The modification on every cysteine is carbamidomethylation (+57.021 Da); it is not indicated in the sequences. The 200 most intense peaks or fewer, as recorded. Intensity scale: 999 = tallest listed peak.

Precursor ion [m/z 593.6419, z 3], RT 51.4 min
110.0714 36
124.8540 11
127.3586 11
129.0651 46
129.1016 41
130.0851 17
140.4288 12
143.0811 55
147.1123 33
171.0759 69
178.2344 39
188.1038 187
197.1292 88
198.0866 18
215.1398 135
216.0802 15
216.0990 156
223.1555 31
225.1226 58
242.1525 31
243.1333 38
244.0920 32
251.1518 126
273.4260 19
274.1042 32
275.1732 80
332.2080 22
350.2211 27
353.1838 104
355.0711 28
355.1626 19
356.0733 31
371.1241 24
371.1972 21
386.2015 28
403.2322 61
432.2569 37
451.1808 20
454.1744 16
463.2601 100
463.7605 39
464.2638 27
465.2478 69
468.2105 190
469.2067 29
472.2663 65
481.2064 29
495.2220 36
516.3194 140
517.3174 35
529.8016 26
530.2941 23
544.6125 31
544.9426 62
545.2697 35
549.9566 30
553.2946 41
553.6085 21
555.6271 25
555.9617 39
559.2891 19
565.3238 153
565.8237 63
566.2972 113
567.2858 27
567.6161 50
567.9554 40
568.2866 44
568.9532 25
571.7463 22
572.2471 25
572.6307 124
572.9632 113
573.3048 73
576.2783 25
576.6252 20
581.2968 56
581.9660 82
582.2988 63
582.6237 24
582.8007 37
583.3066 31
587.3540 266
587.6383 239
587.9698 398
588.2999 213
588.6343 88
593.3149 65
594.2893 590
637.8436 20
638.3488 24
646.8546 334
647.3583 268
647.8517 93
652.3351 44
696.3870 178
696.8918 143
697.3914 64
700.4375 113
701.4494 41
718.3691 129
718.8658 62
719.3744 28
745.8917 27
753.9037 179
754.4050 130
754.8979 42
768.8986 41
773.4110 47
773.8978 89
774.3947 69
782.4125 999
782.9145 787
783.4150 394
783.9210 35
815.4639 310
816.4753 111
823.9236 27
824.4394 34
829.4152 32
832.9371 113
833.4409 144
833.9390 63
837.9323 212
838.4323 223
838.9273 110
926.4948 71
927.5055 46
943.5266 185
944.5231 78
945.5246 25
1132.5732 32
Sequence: NTGDVYALERLDREK
Probability correct: 99%
Other candidates: nothing close
PTMs: none
Calculated mass: 1777.8959 Da
Mass error: +4.5 ppm
Explained intensity: 50%
Bonds covered: 9 of 14
Order not fixed by the main ion series: L8-D12, R13-E14
Fragment assignments: y13^2 (782.41), y13^2 M+1 (782.91), parent-NH3^3 (587.97), y13^2 M+2 (783.42), y10^2 (646.85), y10^2 M+1 (647.36), parent-H2O^3 (587.64), parent-NH3^3 M+1 (588.30), a2 (188.10), y12^2 (753.90), y11^2 (696.39), b2 (216.10), y9^2 (565.32), y14^2 M+1 (833.44), y11^2 M+1 (696.89), internal LE-CO (215.14), y12^2 M+1 (754.41), y14^2 (832.94), y13-NH3^2 (773.90), parent-NH3^3 M+2 (588.63), y13-NH3^2 M+1 (774.39), y11^2 M+2 (697.39), y9^2 M+1 (565.82), y14^2 M+2 (833.94), internal LE-H2O (225.12), y13-H2O^2 (773.41), y1-H2O (129.10), y14^3 M+1 (555.96), internal LE (243.13), y3 (432.26), y13^2 M+3 (783.92), y1 (147.11), internal TGD (274.10), b5-H2O (469.21), y14-H2O^2 (823.92), y8^2 (529.80), y14^3 (555.63), b4-NH3 (371.12), y10-NH3^2 (638.35), y10-H2O^2 (637.84), b2-H2O (198.09), y1-NH3 (130.09)

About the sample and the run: Proteins were subjected to digestion with trypsin. Data were collected with HCD fragmentation on Orbitrap Fusion Lumos.